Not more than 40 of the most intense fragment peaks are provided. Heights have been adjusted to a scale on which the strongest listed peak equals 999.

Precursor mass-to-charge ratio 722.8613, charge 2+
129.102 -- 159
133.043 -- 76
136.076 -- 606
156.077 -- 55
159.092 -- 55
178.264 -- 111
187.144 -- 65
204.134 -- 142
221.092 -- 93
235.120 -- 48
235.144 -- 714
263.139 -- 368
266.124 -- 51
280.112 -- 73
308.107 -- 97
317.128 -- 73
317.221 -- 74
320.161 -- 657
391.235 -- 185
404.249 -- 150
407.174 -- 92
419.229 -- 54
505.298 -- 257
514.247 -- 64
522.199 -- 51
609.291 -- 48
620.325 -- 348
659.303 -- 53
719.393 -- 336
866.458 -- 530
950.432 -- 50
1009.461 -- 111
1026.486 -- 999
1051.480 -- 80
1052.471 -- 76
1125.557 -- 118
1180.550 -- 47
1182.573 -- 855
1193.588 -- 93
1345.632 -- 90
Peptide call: VYGVC(+57.02)FVDTSLGK, probability 0.99
Calculated monoisotopic mass: 1443.7068 Da; Precursor mass error: +0.9 ppm; Intensity explained: 89%; Bonds covered: 11 of 12; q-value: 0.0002; From protein: DNA mismatch repair protein Msh6 (Msh6, P54276); Residues: 554-566; Measured neutral mass: 1443.708 Da
Fragment annotation: [(129.102, "y1-H2O+"), (133.043, "immonium C(cam)"), (136.076, "immonium Y"), (204.134, "y2+"), (221.092, "int(YG)"), (235.144, "a2+"), (263.139, "b2+"), (280.112, "int(C(+57.02)F-CO)"), (308.107, "int(C(+57.02)F)"), (317.128, "int(GVC(+57.02))"), (317.221, "y3+"), (320.161, "b3+"), (391.235, "a4+"), (404.249, "y4+"), (407.174, "int(VC(+57.02)F)"), (419.229, "b4+"), (505.298, "y5+"), (522.199, "int(C(+57.02)FVD)"), (620.325, "y6+"), (719.393, "y7+"), (866.458, "y8+"), (1009.461, "y9-NH3+"), (1026.486, "y9+"), (1125.557, "y10+"), (1182.573, "y11+"), (1345.632, "y12+")]

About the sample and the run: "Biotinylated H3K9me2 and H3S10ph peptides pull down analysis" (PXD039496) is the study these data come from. Organism: Mus musculus. Mouse spermatogonial stem cells were differentiated in vitro for 48 h by co-culture with testicular somatic cells, and lysates were used for pull-down with biotinylated histone H3 peptides. Unmodified H3, H3K9me2 and H3S10ph peptide baits (three replicates each) were compared to identify modification-specific binding proteins. Peptides were produced with trypsin as the protease. For these measurements the instrument was Orbitrap Fusion Lumos. Fragment peaks have been charge-reduced to 1+ wherever their charge could be determined.